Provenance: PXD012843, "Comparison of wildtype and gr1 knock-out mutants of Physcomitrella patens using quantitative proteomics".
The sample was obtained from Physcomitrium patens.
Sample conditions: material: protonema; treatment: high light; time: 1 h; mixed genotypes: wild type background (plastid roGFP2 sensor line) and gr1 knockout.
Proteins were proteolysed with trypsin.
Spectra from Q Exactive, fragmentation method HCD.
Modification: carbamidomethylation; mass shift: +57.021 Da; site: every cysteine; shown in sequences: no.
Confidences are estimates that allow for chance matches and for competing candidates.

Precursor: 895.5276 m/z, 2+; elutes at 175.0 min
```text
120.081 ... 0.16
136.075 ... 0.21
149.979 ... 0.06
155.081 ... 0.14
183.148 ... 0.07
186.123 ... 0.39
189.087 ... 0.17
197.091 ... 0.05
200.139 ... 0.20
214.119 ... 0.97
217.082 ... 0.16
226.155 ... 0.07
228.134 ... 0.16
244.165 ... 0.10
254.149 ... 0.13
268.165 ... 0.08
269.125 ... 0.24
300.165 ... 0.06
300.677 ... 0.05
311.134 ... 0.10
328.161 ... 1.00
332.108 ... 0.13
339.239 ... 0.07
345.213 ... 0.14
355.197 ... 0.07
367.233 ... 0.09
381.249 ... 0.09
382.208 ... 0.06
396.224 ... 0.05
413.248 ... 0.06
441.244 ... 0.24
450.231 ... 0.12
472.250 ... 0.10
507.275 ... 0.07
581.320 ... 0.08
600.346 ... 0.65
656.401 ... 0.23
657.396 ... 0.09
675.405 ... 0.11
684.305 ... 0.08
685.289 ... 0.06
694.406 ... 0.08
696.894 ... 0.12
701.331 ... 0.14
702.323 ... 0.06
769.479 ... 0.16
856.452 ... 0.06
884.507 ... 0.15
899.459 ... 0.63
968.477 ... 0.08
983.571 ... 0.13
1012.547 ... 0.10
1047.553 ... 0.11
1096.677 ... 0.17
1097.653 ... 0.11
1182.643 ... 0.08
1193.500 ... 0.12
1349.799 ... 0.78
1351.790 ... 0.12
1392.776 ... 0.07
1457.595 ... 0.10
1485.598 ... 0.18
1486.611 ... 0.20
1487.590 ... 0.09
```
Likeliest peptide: NVNLPGVIVDLPTITPK
Match probability: 0.99
PTMs: none | Theoretical neutral mass: 1789.0349 Da | Explained intensity: 51% | Cleavages seen: 9 of 16 | Measured neutral mass: 1789.041 Da
Fragment assignments: [(328.16, "b3"), (214.12, "b2"), (1349.80, "y13"), (186.12, "a2"), (441.24, "b4"), (656.40, "y6"), (200.14, "NL-CO internal"), (228.13, "NL internal"), (769.48, "y7"), (884.51, "y8"), (155.08, "PG internal"), (345.21, "y3"), (254.15, "PGV internal"), (983.57, "y9"), (675.41, "y13 2+"), (244.17, "y2"), (311.13, "b3-NH3"), (367.23, "LPGV internal"), (268.17, "LPG internal"), (226.16, "y2-H2O"), (413.25, "a4"), (300.17, "a3"), (382.21, "NLPG internal"), (197.09, "b2-NH3")]